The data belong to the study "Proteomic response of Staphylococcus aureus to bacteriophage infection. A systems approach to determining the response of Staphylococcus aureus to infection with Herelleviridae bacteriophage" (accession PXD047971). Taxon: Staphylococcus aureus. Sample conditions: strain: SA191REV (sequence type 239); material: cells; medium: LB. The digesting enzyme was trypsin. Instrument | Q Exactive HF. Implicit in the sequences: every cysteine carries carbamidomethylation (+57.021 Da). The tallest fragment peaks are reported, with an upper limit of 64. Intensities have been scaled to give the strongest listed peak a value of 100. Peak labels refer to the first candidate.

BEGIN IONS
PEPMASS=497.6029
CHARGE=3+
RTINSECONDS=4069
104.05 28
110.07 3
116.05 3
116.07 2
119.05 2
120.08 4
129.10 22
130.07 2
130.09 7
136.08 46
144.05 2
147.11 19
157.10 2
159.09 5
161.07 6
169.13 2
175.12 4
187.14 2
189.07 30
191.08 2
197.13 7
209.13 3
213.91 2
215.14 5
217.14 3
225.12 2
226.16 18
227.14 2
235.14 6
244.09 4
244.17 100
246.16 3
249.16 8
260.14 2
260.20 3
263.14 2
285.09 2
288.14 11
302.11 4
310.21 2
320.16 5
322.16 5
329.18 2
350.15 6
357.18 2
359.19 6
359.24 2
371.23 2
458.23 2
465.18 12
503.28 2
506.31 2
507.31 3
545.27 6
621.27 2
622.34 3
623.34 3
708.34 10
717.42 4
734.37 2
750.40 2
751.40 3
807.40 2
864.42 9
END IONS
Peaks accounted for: y1 +K 147.11, y5(2+) 209.13, b3 +HPD 350.15, y1-H2O 129.10, y1-NH3 130.09, y4-NH3 329.18, a3 322.16, imm(H) 110.07
Shortlist:
* HPDIGDNVLIAAGAK, 0.60